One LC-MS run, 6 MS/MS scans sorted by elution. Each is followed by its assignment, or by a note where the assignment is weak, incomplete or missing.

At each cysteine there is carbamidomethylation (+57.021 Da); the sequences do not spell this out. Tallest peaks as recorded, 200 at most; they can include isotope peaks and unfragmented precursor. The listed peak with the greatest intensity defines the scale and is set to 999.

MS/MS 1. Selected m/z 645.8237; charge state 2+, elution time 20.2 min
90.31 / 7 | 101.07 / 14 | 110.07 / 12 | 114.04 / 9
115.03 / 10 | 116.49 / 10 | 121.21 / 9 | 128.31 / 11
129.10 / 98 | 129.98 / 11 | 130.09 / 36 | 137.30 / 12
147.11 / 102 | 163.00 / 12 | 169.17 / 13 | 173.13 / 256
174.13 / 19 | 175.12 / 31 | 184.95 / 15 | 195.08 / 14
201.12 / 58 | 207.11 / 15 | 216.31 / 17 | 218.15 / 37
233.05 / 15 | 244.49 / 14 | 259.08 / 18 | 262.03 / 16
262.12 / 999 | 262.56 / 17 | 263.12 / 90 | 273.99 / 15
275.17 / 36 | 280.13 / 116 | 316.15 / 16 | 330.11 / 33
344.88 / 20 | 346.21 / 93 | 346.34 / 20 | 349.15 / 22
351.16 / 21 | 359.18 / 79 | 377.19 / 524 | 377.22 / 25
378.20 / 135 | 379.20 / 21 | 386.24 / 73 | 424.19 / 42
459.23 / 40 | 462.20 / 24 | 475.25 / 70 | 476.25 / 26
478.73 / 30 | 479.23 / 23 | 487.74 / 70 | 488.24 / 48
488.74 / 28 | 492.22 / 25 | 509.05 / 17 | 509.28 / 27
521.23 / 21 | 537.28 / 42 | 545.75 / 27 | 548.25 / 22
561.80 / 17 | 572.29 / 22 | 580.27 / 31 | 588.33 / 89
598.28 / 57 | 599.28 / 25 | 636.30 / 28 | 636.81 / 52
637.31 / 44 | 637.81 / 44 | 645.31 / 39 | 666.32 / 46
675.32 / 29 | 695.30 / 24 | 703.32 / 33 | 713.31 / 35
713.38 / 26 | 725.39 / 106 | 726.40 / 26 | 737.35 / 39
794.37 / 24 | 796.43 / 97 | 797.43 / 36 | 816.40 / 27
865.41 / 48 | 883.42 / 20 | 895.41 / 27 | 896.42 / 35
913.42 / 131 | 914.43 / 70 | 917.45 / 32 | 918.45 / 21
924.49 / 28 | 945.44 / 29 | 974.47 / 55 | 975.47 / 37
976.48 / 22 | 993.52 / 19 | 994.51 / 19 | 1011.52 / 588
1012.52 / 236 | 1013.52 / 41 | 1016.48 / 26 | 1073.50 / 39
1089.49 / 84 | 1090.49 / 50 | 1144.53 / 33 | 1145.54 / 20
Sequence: EKSQAHIEAGAK with a sodium ion in place of a proton (+21.982 Da) (unlocalised)
How sure: 0.90
Assigned peaks:
101.07 Q immonium
110.07 H immonium
129.10 y1-18
130.09 y1-17
147.11 y1
201.12 y2-17
218.15 y2
262.12 b2-18
263.12 b2-18 isotope
275.17 y3
280.13 b2
346.21 y4
349.15 b3-18
424.19 internal SQAH
475.25 y5
476.25 y5 isotope
548.25 b5-18
561.80 y11-17^2
588.33 y6
636.81 parent-18^2
675.32 a6
703.32 b6
725.39 y7
726.40 y7 isotope
796.43 y8
797.43 y8 isotope
816.40 b7
917.45 a8
918.45 a8 isotope
924.49 y9
945.44 b8
993.52 y10-18
1011.52 y10
1012.52 y10 isotope
1013.52 y10 2nd isotope
1016.48 b9
1073.50 b10
1144.53 b11
1145.54 b11 isotope

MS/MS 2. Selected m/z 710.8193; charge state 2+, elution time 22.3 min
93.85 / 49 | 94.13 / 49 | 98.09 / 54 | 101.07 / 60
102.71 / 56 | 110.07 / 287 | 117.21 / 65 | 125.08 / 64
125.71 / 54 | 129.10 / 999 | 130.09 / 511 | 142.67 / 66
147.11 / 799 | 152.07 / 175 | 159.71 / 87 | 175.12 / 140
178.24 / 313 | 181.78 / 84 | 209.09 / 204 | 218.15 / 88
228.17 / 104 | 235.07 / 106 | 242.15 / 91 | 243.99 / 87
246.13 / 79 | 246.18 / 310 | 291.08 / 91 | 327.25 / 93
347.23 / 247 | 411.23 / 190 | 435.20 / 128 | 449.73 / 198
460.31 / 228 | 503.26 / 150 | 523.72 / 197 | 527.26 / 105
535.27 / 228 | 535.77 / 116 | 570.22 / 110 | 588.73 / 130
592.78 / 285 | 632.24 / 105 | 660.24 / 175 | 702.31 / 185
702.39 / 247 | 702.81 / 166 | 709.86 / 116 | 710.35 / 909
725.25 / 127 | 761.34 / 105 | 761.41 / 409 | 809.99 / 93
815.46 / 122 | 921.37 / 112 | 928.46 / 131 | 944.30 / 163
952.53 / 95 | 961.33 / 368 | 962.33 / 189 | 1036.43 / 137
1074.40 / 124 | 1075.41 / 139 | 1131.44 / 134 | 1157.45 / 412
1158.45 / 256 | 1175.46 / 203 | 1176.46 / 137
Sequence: no peptide assigned

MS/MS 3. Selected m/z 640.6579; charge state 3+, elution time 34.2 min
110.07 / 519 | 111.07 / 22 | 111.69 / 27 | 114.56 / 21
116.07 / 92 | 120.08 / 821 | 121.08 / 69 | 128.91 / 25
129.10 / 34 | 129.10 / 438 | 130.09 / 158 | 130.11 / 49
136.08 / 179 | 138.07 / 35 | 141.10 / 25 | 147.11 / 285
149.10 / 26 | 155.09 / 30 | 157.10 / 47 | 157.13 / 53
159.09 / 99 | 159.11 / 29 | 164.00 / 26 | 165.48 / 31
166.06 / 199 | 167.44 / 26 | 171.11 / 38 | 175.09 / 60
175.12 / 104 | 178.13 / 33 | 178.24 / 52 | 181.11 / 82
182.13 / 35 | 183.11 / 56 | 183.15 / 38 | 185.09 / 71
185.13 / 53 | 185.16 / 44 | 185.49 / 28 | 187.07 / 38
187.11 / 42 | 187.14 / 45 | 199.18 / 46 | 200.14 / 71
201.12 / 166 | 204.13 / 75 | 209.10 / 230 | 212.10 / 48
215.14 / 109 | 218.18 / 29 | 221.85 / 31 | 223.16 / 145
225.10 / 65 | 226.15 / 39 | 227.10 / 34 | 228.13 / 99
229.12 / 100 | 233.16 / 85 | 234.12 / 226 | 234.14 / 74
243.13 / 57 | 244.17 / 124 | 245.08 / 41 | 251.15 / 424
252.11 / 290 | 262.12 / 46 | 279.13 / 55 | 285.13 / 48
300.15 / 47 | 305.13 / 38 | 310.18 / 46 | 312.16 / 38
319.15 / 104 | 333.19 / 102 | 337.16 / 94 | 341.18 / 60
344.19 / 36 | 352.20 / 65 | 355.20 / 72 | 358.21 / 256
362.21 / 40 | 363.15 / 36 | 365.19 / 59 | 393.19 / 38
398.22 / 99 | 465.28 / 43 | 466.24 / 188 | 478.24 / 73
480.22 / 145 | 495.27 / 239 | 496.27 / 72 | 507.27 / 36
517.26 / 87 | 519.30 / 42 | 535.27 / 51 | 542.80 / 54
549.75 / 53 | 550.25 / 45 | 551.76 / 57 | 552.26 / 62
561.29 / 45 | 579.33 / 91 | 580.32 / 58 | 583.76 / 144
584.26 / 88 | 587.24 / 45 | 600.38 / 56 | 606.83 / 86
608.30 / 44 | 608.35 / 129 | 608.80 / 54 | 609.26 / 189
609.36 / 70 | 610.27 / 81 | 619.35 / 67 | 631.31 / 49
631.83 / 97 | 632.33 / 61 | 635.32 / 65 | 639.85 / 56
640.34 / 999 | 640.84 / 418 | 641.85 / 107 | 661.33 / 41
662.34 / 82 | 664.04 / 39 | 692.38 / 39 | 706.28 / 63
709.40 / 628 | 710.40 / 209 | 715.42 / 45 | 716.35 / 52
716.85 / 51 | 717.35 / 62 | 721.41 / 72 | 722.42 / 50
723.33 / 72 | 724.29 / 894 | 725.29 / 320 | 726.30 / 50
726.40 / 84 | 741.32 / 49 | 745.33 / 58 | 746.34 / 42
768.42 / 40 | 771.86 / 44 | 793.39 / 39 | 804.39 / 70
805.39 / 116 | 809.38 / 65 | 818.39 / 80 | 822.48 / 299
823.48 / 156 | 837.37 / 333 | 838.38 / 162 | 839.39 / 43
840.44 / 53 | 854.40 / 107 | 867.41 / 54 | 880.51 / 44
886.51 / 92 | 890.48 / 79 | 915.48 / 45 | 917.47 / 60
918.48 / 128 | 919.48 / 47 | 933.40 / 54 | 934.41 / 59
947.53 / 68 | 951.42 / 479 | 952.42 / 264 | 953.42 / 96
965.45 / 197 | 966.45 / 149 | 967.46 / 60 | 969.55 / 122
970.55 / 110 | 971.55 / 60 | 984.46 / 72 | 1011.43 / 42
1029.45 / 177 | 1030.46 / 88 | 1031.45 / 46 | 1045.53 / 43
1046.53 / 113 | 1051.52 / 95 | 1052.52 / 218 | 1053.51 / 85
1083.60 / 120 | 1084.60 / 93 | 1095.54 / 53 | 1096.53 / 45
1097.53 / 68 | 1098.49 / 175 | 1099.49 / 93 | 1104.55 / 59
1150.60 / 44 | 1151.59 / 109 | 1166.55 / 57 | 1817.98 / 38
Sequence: HAQE(+14.02)EDINFLTLHNPK
How sure: 0.85
Could also be: none of these (0.15)
Assigned peaks:
110.07 H immonium
111.07 H immonium isotope
120.08 F immonium
121.08 F immonium isotope
129.10 y1-18
130.09 y1-17
130.11 y1-18 isotope
147.11 y1
181.11 a2
187.14 internal LT-28
200.14 internal IN-28
201.12 internal DI-28
209.10 b2
212.10 internal NP
215.14 internal LT
223.16 internal LH-28
226.15 y2-18
228.13 internal IN
229.12 internal DI
234.12 internal NF-28
244.17 y2
245.08 internal ED
251.15 internal LH
252.11 internal HN
262.12 internal NF
305.13 b5^2
319.15 b3-18
337.16 b3
341.18 y3-17
352.20 internal TLH
355.20 y6^2
358.21 y3
362.21 internal FLT
365.19 internal LHN
465.28 internal LTLH
466.24 internal TLHN
478.24 y4-17
480.22 b4
495.27 y4
496.27 y4 isotope
549.75 b9^2
550.25 b9^2 isotope
608.35 y5
609.26 b5
609.36 y5 isotope
610.27 b5 isotope
692.38 y6-17
706.28 b6-18
709.40 y6
710.40 y6 isotope
724.29 b6
725.29 b6 isotope
726.30 b6 2nd isotope
809.38 a7
822.48 y7
823.48 y7 isotope
837.37 b7
838.38 b7 isotope
933.40 b8-18
934.41 b8-18 isotope
951.42 b8
952.42 b8 isotope
953.42 b8 2nd isotope
969.55 y8
970.55 y8 isotope
971.55 y8 2nd isotope
1083.60 y9
1084.60 y9 isotope
1098.49 b9
1099.49 b9 isotope

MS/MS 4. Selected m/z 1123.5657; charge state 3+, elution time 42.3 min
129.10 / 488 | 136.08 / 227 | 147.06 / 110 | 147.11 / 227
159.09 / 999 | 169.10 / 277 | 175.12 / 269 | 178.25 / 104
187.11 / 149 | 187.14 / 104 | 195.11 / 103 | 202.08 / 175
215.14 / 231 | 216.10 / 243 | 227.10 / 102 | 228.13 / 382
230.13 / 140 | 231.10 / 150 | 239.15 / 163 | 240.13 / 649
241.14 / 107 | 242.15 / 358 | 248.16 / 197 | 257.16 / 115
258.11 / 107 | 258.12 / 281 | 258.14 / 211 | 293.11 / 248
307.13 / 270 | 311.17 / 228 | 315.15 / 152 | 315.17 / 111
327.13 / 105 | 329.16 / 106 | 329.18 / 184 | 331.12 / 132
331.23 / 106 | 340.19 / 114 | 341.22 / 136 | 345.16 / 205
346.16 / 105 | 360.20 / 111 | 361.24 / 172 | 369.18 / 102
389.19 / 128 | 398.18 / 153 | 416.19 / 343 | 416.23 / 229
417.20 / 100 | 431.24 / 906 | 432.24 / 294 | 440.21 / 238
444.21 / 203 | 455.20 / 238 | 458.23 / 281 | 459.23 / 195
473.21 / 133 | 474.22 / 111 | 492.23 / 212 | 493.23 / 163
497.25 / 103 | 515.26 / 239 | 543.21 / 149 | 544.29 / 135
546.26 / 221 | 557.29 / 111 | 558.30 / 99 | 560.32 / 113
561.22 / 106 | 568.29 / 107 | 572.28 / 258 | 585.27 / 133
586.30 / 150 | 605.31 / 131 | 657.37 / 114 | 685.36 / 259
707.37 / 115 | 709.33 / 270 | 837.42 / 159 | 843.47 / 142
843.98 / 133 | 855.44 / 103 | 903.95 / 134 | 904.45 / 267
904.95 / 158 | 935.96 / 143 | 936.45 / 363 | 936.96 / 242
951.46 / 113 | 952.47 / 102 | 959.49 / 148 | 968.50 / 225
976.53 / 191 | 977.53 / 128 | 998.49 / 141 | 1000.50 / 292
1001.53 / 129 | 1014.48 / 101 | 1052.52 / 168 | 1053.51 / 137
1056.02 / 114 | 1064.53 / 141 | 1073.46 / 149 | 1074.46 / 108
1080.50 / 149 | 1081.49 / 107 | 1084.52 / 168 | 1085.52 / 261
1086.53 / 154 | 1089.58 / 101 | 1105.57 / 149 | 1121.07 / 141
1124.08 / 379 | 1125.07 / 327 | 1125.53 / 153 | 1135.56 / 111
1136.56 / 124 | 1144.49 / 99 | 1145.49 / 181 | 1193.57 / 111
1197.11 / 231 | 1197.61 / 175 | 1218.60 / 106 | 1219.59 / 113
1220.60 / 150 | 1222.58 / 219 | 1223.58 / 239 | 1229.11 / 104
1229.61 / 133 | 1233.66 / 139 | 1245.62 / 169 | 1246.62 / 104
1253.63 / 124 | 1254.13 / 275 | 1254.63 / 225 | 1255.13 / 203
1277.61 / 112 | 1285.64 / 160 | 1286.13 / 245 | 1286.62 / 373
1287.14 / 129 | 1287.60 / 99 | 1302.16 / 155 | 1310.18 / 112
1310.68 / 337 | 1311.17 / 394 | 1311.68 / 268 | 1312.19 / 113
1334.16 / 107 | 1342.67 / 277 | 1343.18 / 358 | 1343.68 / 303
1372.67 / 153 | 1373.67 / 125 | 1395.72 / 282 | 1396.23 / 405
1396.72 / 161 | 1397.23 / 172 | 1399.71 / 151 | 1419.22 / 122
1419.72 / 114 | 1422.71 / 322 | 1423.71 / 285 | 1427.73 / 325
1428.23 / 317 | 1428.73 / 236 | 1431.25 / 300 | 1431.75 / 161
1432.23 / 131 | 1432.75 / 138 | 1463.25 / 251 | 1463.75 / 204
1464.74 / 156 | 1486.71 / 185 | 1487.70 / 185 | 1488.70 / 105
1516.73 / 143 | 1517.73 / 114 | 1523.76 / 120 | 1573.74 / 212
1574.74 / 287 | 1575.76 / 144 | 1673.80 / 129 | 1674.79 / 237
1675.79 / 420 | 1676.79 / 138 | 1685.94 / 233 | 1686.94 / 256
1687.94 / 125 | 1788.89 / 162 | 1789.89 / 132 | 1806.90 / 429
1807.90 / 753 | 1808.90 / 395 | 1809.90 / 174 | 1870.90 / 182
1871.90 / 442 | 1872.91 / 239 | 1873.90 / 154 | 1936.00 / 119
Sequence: VSAWAGIINSELQKPTSVSLSM(+15.99)TN(+0.98)KYDAANR
How sure: 0.20
Could also be: VSAWAGIINSELQ(+0.98)KPTSVSLSM(+15.99)TNKYDAANR (0.20); none of these (0.60)
Localization is not certain.
Assigned peaks (best match):
136.08 Y immonium
159.09 W immonium
169.10 b2-18
175.12 y1
187.11 b2
240.13 b3-18
241.14 b3-18 isotope
242.15 internal AGI
258.11 internal DAA
258.14 b3
315.15 internal WAG
315.17 internal INS
329.16 internal AWA
331.12 internal NSE
341.22 internal IIN
345.16 internal SAW
346.16 internal SAW isotope
360.20 y3
416.19 internal SAWA
417.20 internal SAWA isotope
431.24 y4
432.24 y4 isotope
444.21 internal INSE
458.23 internal SELQ
497.25 b5-18
515.26 b5
544.29 a6
546.26 y5
572.28 b6
657.37 a7
685.36 b7
709.33 y6
837.42 y7
936.45 y17^2
936.96 y17^2 isotope
976.53 b19-17^2
1000.50 y18^2
1056.02 y19-17^2
1064.53 y19^2
1121.07 y20^2
1197.11 y22-64^2
1197.61 y22-64^2 isotope
1220.60 y22-17^2
1229.11 y22^2
1229.61 y22^2 isotope
1277.61 y23-17^2
1310.68 y24-64^2
1311.17 y24-64^2 isotope
1311.68 y24-64^2 2nd isotope
1312.19 y24-64^2 3rd isotope
1334.16 y24-17^2
1342.67 y24^2
1343.18 y24^2 isotope
1343.68 y24^2 2nd isotope
1395.72 y26-64^2
1396.23 y26-64^2 isotope
1396.72 y26-64^2 2nd isotope
1397.23 y26-64^2 3rd isotope
1419.22 y26-17^2
1419.72 y26-17^2 isotope
1427.73 y26^2
1428.23 y26^2 isotope
1428.73 y26^2 2nd isotope
1431.25 y27-64^2
1431.75 y27-64^2 isotope
1463.25 y27^2
1463.75 y27^2 isotope
1487.70 y13
1488.70 y13 isotope
1673.80 y15
1674.79 y15 isotope
1675.79 y15 2nd isotope
1676.79 y15 3rd isotope
1871.90 y17
1872.91 y17 isotope
1873.90 y17 2nd isotope

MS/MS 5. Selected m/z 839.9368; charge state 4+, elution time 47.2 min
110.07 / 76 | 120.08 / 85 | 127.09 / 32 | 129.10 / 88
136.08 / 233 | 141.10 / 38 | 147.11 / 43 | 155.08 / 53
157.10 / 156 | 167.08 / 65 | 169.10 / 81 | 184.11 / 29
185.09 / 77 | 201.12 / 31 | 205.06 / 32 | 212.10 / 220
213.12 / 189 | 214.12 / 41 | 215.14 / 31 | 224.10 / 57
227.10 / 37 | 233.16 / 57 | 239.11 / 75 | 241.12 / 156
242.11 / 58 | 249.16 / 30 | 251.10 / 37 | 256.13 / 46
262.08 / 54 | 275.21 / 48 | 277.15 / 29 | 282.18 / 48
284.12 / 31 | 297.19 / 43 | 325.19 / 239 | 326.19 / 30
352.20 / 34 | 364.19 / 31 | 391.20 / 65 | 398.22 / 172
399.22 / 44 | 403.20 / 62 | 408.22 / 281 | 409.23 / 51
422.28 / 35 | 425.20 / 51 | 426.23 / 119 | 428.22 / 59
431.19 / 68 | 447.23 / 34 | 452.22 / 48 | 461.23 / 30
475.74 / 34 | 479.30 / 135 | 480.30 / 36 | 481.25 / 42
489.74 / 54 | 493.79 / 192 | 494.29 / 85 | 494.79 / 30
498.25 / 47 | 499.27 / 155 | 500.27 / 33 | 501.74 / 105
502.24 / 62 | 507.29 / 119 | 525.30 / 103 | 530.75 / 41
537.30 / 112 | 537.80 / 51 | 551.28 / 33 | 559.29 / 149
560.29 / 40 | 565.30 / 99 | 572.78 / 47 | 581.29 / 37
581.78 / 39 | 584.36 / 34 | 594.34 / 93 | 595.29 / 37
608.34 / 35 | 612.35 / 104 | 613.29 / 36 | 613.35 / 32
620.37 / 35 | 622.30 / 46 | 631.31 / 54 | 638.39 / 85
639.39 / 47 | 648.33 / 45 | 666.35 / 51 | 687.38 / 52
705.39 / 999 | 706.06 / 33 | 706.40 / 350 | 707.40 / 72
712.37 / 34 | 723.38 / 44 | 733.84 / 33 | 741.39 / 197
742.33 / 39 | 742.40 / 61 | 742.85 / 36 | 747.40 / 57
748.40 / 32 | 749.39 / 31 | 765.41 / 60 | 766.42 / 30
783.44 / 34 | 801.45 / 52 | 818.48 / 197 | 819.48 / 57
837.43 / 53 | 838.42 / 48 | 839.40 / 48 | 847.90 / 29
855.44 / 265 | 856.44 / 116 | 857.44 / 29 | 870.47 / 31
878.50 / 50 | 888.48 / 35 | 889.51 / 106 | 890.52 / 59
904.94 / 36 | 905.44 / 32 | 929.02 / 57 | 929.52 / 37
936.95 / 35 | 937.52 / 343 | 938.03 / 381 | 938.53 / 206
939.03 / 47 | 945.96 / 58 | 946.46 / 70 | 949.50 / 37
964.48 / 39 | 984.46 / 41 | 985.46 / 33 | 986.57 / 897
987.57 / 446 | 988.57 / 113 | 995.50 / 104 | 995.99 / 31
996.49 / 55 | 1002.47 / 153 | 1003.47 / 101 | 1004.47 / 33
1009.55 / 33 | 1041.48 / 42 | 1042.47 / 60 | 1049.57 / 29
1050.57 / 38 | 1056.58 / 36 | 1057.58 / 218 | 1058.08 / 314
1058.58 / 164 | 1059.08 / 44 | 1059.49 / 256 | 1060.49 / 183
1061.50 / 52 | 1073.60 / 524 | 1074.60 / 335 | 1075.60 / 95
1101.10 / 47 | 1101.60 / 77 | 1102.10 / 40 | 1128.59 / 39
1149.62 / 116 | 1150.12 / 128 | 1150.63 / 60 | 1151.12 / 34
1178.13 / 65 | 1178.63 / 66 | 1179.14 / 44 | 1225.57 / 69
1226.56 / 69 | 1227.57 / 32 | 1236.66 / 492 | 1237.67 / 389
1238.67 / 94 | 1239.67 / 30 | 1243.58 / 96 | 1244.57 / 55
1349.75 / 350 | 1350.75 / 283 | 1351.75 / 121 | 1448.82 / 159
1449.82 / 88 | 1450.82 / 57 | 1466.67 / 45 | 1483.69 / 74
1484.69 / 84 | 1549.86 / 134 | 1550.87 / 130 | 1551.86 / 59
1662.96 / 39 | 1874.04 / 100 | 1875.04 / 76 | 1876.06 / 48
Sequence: FLHTLENM(+15.99)GPSPE(+14.02)PNLTVLYSPALPEGFKK
How sure: 0.90
Assigned peaks:
110.07 H immonium
120.08 F immonium
127.09 internal GP-28
129.10 y1-18
136.08 Y immonium
141.10 internal PA-28
147.11 y1
155.08 internal GP
157.10 internal PS-28
167.08 internal PS-18
169.10 internal PA
184.11 internal PN-28
185.09 internal PS
201.12 internal TV
205.06 internal M(+15.99)G
212.10 internal PN
213.12 internal PE(+14.02)-28
215.14 internal TL
224.10 internal GPS-18
227.10 internal PE
233.16 a2
239.11 internal HT
241.12 internal PE(+14.02)
242.11 internal GPS
249.16 internal LY-28
251.10 internal YS
256.13 internal SPA
262.08 internal NM(+15.99)
275.21 y2
277.15 internal LY
282.18 internal PAL
284.12 internal PEG
325.19 internal PNL
326.19 internal PNL isotope
352.20 internal LHT
364.19 internal LYS
398.22 b3
399.22 b3 isotope
422.28 y3
425.20 internal PSPE(+14.02)
426.23 internal PNLT
428.22 b7^2
431.19 internal PEGF
452.22 internal PE(+14.02)PN
479.30 y4
480.30 y4 isotope
481.25 b4-18
493.79 y9^2
494.29 y9^2 isotope
494.79 y9^2 2nd isotope
499.27 b4
500.27 b4 isotope
501.74 b8^2
502.24 b8^2 isotope
525.30 internal PNLTV
537.30 y10^2
537.80 y10^2 isotope
559.29 internal PEGFK
560.29 internal PEGFK isotope
565.30 internal PE(+14.02)PNL
584.36 a5
594.34 b5-18
608.34 y5
612.35 b5
613.29 b11-18^2
613.35 b5 isotope
622.30 b11^2
638.39 internal PNLTVL
639.39 internal PNLTVL isotope
666.35 internal PE(+14.02)PNLT
687.38 y6-18
705.39 y6
706.40 y6 isotope
707.40 y6 2nd isotope
723.38 b6-18
741.39 b6
742.40 b6 isotope
801.45 y7-17
818.48 y7
819.48 y7 isotope
837.43 b7-18
847.90 b15^2
855.44 b7
856.44 b7 isotope
857.44 b7 2nd isotope
889.51 y8
890.52 y8 isotope
929.02 y17-17^2
929.52 y17-17^2 isotope
937.52 y17^2
938.03 y17^2 isotope
938.53 y17^2 2nd isotope
939.03 y17^2 3rd isotope
945.96 b17-18^2
946.46 b17-18^2 isotope
984.46 b8-18
985.46 b8-18 isotope
986.57 y9
987.57 y9 isotope
988.57 y9 2nd isotope
995.50 b18-18^2
995.99 b18-17^2
996.49 b18-17^2 isotope
1002.47 b8
1003.47 b8 isotope
1004.47 b8 2nd isotope
1041.48 b9-18
1042.47 b9-17
1057.58 y19^2
1058.08 y19^2 isotope
1058.58 y19^2 2nd isotope
1059.08 y19^2 3rd isotope
1059.49 b9
1060.49 b9 isotope
1061.50 b9 2nd isotope
1073.60 y10
1074.60 y10 isotope
1075.60 y10 2nd isotope
1101.10 y20^2
1101.60 y20^2 isotope
1102.10 y20^2 2nd isotope
1149.62 y21^2
1150.12 y21^2 isotope
1150.63 y21^2 2nd isotope
1151.12 y21^2 3rd isotope
1178.13 y22^2
1178.63 y22^2 isotope
1179.14 y22^2 2nd isotope
1225.57 b11-18
1226.56 b11-18 isotope
1227.57 b11-18 2nd isotope
1236.66 y11
1237.67 y11 isotope
1238.67 y11 2nd isotope
1239.67 y11 3rd isotope
1243.58 b11
1244.57 b11 isotope
1349.75 y12
1350.75 y12 isotope
1351.75 y12 2nd isotope
1448.82 y13
1449.82 y13 isotope
1450.82 y13 2nd isotope
1466.67 b13-17
1483.69 b13
1484.69 b13 isotope
1549.86 y14
1550.87 y14 isotope
1551.86 y14 2nd isotope
1662.96 y15
1874.04 y17
1875.04 y17 isotope
1876.06 y17 2nd isotope

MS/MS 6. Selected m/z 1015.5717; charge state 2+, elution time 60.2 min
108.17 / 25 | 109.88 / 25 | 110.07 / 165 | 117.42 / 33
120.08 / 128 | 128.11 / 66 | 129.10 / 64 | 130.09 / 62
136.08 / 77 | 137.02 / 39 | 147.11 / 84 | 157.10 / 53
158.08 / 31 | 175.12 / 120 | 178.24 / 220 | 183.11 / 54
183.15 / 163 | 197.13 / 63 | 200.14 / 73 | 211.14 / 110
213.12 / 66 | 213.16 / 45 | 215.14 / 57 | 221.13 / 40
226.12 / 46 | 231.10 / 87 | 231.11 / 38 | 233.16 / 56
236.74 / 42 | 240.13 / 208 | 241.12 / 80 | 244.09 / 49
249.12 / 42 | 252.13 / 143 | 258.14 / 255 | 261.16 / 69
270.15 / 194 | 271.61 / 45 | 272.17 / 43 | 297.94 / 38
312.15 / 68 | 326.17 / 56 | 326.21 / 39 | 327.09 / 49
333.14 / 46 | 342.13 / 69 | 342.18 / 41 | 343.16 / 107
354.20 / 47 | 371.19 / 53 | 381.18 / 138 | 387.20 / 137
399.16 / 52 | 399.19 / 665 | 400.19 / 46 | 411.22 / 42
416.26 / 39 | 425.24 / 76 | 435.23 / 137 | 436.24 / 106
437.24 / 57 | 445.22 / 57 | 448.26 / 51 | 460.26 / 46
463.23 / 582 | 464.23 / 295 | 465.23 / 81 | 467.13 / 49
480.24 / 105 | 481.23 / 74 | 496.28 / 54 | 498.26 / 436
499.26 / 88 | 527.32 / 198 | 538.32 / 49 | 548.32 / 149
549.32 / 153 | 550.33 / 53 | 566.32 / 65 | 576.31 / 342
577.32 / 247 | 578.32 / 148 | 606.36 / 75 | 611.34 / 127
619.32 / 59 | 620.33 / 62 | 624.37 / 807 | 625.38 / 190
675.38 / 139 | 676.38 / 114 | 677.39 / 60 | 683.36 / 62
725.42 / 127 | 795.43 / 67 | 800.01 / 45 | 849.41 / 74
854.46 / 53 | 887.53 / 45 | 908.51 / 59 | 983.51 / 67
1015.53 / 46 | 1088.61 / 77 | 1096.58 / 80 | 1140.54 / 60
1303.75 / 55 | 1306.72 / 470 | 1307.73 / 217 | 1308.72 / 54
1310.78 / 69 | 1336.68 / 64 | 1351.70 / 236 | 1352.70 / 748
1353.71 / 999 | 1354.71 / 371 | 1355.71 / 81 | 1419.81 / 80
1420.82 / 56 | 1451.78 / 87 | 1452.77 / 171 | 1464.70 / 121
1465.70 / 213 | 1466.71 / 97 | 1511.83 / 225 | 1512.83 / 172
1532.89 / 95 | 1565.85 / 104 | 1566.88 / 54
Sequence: (+42.01)-LNEVLLPIIEETPPPSVK
How sure: 0.75
Could also be: none of these (0.25)
Assigned peaks:
128.11 a1
129.10 y1-18
130.09 y1-17
147.11 y1
252.13 b2-18
270.15 b2
343.16 internal NEV
371.19 a3
381.18 b3-18
399.19 b3
400.19 b3 isotope
480.24 b4-18
481.23 b4-17
498.26 b4
499.26 b4 isotope
527.32 y5
606.36 y6-18
611.34 b5
624.37 y6
625.38 y6 isotope
683.36 internal PIIEET
725.42 y7
854.46 y8
983.51 y9
1096.58 y10
1306.72 y12
1307.73 y12 isotope
1419.81 y13
1420.82 y13 isotope
1532.89 y14

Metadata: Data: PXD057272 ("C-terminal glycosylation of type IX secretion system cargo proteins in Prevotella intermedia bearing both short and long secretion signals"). organism=Prevotella intermedia ATCC 25611 = DSM 20706. The sample: strain: ATCC 25611; medium: brain-heart infusion and tryptic soy broth with hemin, vitamin K and cysteine; time: 24 h growth. Peptides were produced with trypsin as the protease. Instrument used: Orbitrap Fusion Lumos.